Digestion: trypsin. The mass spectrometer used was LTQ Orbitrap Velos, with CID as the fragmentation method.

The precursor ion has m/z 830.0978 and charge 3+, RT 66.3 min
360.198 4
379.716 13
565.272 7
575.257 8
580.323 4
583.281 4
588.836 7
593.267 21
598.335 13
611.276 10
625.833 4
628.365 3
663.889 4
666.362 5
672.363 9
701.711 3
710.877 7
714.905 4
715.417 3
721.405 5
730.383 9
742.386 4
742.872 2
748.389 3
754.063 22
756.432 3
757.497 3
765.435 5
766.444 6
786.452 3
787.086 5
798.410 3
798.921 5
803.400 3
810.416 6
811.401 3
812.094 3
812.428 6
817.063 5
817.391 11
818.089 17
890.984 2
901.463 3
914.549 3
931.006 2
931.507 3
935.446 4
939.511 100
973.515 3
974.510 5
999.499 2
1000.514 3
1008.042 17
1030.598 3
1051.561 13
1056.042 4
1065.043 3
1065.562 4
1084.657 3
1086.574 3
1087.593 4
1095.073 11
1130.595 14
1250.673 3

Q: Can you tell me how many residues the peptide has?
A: 23 residues in total.

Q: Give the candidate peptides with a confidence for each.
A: EVASSHPIALVNSVNPDRLEGQR 99%

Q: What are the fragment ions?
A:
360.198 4 y3
379.716 13 y6 2+
565.272 7 ?
575.257 8 ?
580.323 4 ?
583.281 4 a6
588.836 7 ?
593.267 21 b6-H2O
598.335 13 ?
611.276 10 b6
625.833 4 ?
628.365 3 ?
663.889 4 ?
666.362 5 ?
672.363 9 ?
701.711 3 ?
710.877 7 ?
714.905 4 ?
715.417 3 ?
721.405 5 ?
730.383 9 y20 3+
742.386 4 y13 2+
742.872 2 ?
748.389 3 ?
754.063 22 y21 3+
756.432 3 ?
757.497 3 ?
765.435 5 ?
766.444 6 ?
786.452 3 ?
787.086 5 y22 3+
798.410 3 ?
798.921 5 y14 2+
803.400 3 b8-H2O
810.416 6 ?
811.401 3 ?
812.094 3 ?
812.428 6 ?
817.063 5 ?
817.391 11 ?
818.089 17 ?
890.984 2 y16 2+
901.463 3 ?
914.549 3 ?
931.006 2 y17-NH3 2+
931.507 3 y17-NH3 2+ isotope
935.446 4 ?
939.511 100 y17 2+
973.515 3 ?
974.510 5 ?
999.499 2 ?
1000.514 3 ?
1008.042 17 y18 2+
1030.598 3 ?
1051.561 13 y19 2+
1056.042 4 b20-H2O 2+
1065.043 3 b20 2+
1065.562 4 ?
1084.657 3 ?
1086.574 3 ?
1087.593 4 ?
1095.073 11 y20 2+
1130.595 14 y21 2+
1250.673 3 ?